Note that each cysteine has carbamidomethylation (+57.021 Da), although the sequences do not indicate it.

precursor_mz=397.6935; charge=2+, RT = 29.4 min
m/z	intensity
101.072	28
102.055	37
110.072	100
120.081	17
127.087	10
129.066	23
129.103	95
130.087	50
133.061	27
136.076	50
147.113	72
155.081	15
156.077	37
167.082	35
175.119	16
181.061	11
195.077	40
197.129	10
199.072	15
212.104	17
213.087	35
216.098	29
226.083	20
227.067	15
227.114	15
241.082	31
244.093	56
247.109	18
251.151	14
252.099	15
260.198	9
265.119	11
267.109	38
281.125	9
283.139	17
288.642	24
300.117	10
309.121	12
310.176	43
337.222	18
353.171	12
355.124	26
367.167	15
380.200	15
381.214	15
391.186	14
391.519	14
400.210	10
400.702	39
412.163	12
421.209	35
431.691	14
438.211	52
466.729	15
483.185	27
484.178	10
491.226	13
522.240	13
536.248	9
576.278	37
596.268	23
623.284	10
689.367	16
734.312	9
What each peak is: 156.077: y1; 227.114: y2; 438.211: y4; 244.093: b2; 226.083: b2-H2O; 227.067: b2-NH3; 216.098: a2; 283.139: int. PNA; 102.055: E immonium; 110.072: H immonium
Peptide call: NEIPNAH
Estimated probability: 0.90
PTMs: none
Error: +0.7 ppm
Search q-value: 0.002
Precursor neutral mass: 793.372 Da
Termini: one end was not made by the enzyme
Order not fixed by the main ion series: N1-E2, P4-N5

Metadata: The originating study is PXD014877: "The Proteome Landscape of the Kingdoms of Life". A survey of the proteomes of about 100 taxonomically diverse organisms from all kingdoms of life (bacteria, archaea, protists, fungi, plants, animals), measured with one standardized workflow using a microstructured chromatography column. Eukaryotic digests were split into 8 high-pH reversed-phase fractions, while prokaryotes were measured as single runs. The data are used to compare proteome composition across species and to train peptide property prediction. Sample conditions: organism: Gallus gallus; fraction: high-pH fraction 7. Enzyme used for proteolysis: trypsin. Instrument used: Q Exactive. Fragmentation used: HCD.